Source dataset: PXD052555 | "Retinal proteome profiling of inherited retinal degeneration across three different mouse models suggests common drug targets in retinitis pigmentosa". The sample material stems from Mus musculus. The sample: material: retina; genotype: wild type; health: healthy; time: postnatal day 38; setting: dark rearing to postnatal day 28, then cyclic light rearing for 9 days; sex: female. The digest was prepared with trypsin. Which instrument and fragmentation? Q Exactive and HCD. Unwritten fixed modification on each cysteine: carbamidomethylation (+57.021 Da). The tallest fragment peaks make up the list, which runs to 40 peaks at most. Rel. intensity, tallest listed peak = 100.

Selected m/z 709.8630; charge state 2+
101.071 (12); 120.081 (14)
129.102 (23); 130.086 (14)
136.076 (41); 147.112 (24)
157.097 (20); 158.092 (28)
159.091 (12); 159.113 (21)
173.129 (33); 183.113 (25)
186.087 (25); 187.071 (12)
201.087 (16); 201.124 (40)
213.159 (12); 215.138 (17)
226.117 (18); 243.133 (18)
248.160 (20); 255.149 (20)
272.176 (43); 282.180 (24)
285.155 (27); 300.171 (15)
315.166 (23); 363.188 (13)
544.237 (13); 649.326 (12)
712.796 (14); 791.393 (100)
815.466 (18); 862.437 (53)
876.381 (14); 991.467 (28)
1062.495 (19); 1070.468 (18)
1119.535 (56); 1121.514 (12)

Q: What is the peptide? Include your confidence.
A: ISVGAEAPSMIDTK (prob. 0.99)

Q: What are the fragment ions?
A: y(1) = 147.112 | y(2) = 248.160 | y(3) = 363.188 | y(7) = 791.393 | y(8) = 862.437 | y(9) = 991.467 | y(10) = 1062.495 | y(11) = 1119.535 | b(2) = 201.124 | y(1)-H2O = 129.102 | y(1)-NH3 = 130.086 | b(2)-H2O = 183.113 | b(3)-H2O = 282.180 | a(2) = 173.129 | internal VG = 157.097 | internal AE = 201.087 | internal SVGA = 315.166

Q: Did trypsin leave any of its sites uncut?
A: Count: 0.

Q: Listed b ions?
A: b2.

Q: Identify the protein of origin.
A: 5-oxoprolinase (Oplah, Q8K010), residues 719 to 732.